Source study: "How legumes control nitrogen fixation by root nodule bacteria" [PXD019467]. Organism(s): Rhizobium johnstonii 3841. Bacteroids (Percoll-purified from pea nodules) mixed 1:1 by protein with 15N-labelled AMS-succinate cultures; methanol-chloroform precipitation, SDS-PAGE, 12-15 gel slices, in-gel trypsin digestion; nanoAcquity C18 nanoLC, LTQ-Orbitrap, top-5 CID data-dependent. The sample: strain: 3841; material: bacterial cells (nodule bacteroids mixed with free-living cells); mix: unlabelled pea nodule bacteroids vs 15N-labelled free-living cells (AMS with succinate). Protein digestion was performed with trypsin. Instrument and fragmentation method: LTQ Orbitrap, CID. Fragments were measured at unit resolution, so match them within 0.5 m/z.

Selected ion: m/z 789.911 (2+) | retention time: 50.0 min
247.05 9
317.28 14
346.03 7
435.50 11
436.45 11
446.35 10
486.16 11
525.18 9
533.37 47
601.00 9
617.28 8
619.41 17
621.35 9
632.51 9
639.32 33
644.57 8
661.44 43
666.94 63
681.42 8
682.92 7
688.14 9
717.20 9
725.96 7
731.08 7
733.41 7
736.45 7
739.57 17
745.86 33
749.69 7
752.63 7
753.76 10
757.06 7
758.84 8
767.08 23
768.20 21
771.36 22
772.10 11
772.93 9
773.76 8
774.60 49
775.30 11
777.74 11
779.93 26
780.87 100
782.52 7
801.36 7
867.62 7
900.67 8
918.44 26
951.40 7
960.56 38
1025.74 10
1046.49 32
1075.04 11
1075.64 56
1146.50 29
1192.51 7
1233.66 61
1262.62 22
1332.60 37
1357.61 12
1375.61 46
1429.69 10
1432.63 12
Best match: FVVSADWLQSELGK - 99%
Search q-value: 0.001
Protein match: 3-mercaptopyruvate sulfurtransferase (sseA, Q1MHU0)
Protein positions: 8-21
Precursor neutral mass: 1577.807 Da
Order taken from the database: F1-V2
Peak labels: p-H2O^2 = 780.87 | y12^2 = 666.94 | y11 = 1233.66 | y9 = 1075.64 | y7 = 774.60 | y5 = 533.37 | b12 = 1375.61 | y6 = 661.44 | y8 = 960.56 | y12 = 1332.60 | b9 = 1046.49 | y10 = 1146.50 | b8 = 918.44 | b11 = 1262.62 | b6 = 619.41 | y3 = 317.28 | b12-H2O = 1357.61 | b13 = 1432.63 | b5-H2O = 486.16 | y4 = 446.35 | b2 = 247.05 | b8-H2O = 900.67 | y11^2 = 617.28 | b3 = 346.03